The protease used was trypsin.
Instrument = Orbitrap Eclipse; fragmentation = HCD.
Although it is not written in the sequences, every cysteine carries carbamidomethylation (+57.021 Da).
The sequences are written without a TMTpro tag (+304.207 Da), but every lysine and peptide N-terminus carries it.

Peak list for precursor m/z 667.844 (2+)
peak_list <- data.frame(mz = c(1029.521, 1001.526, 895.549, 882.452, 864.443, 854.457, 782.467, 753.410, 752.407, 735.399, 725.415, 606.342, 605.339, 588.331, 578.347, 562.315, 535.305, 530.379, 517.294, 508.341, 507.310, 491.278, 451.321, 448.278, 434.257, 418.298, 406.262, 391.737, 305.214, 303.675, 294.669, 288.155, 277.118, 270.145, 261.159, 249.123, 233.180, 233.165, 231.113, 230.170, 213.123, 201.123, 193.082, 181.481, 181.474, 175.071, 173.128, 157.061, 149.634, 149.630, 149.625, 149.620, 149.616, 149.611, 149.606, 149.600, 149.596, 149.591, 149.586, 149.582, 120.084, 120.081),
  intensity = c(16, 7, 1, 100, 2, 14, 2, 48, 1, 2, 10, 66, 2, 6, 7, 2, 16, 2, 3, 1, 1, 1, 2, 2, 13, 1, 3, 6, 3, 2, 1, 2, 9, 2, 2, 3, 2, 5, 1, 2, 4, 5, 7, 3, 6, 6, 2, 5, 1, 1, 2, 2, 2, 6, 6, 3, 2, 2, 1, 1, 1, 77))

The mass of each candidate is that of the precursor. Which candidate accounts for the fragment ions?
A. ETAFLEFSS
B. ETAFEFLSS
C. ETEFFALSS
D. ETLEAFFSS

B, peptide ETAFEFLSS. b and y ions matched in the spectrum: 5 for A, 7 for B, 4 for C and 3 for D.

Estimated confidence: very strong
Annotated peaks:
  120.08 F immonium
  173.13 LS-CO internal
  175.07 y2-H2O
  193.08 y2
  201.12 LS internal
  233.17 FL-CO internal
  249.12 FE-CO internal
  261.16 FL internal
  277.12 FE internal
  288.16 y3-H2O
  305.21 tag ion
  406.26 a1
  434.26 b1
  507.31 a2
  517.29 b2-H2O
  535.31 b2
  578.35 a3
  588.33 b3-H2O
  606.34 b3
  725.42 a4
  735.40 b4-H2O
  753.41 b4
  854.46 a5
  864.44 b5-H2O
  882.45 b5
  1001.53 a6
  1029.52 b6